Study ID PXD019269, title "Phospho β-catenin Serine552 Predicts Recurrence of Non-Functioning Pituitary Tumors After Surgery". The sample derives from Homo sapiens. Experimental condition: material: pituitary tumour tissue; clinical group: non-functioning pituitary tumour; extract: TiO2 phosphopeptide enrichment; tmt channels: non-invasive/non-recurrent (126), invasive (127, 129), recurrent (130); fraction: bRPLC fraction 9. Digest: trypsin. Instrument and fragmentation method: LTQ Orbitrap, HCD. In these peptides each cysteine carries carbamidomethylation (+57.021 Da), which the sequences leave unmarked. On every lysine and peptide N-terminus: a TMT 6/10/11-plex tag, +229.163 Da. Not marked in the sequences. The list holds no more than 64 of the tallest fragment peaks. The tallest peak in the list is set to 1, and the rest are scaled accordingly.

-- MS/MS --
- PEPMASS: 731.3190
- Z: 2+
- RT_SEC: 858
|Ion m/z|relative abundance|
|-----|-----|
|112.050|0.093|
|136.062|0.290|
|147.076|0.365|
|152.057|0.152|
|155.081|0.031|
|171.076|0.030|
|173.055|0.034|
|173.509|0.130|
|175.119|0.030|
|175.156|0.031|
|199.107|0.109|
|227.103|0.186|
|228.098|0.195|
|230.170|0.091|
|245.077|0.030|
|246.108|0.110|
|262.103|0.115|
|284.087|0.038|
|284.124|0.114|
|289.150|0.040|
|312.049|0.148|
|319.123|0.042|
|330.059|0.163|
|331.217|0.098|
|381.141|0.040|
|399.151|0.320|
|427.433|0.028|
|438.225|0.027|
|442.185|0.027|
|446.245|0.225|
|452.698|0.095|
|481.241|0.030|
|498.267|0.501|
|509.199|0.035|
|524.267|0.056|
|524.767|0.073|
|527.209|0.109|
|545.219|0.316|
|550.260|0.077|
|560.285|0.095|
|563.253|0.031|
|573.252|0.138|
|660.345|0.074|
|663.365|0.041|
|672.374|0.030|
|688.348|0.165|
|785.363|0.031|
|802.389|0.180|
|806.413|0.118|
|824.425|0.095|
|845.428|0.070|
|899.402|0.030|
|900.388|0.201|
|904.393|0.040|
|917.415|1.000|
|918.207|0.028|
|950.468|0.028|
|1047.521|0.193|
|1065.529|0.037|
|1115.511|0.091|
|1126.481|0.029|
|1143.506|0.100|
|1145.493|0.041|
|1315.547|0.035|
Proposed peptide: TDNQNDPEGDQ
Match probability: 99%
Mods: only the fixed ones
Chemical formula: C54[13C]4H89N16[15N]O27
Calculated mass: 1460.6218 Da
Precursor mass error: +1.1 ppm
Explained intensity: 55%
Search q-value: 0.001
Species: Homo sapiens
Termini: one end was not made by the enzyme
Residues the ladder does not order: P7-E8
Fragment annotation: 147.076 [y1] | 173.055 [internal GD] | 199.107 [internal PE-CO] | 227.103 [internal PE] | 230.170 [intact tag] | 245.077 [y2-NH3] | 262.103 [y2] | 284.124 [internal PEG] | 319.123 [y3] | 331.217 [b1] | 399.151 [internal DPEG] | 446.245 [b2] | 527.209 [y5-H2O] | 545.219 [y5] | 560.285 [b3] | 660.345 [a4] | 688.348 [b4] | 785.363 [b5-NH3] | 802.389 [b5] | 899.402 [b6-H2O] | 900.388 [b6-NH3] | 917.415 [b6] | 1115.511 [a8] | 1126.481 [b8-NH3] | 1143.506 [b8] | 1315.547 [b10]